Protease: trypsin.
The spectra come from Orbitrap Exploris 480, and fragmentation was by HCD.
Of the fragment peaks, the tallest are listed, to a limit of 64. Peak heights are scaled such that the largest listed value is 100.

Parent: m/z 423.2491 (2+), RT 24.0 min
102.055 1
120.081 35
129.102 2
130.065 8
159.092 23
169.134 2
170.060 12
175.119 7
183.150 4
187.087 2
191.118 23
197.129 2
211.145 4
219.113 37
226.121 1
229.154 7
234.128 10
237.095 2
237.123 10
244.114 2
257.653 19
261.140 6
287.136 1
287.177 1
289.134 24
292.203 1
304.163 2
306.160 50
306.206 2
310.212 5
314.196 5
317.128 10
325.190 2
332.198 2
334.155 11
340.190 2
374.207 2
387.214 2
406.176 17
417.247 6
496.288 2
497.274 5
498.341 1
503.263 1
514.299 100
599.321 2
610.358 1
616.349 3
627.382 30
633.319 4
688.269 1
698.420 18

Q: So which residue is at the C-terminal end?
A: R, that is, arginine.

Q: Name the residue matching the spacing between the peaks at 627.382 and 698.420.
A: The peaks are 71.038 apart, matching alanine (A) with residue mass 71.037.

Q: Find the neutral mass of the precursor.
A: From (m/z − 1.00728) × 2 we get 844.484 Da.

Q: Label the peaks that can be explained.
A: {"102.055": "immonium E", "120.081": "immonium F", "175.119": "y1", "183.150": "int(LP-CO)", "191.118": "a2", "211.145": "int(LP)", "219.113": "b2", "257.653": "y4²⁺", "287.136": "y2-NH3", "304.163": "y2", "314.196": "y5²⁺", "332.198": "b3", "340.190": "int(PIE)", "417.247": "y3", "496.288": "y4-H2O", "497.274": "y4-NH3", "514.299": "y4", "610.358": "y5-NH3", "627.382": "y5", "698.420": "y6"}

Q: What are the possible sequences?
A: FALPIER 99%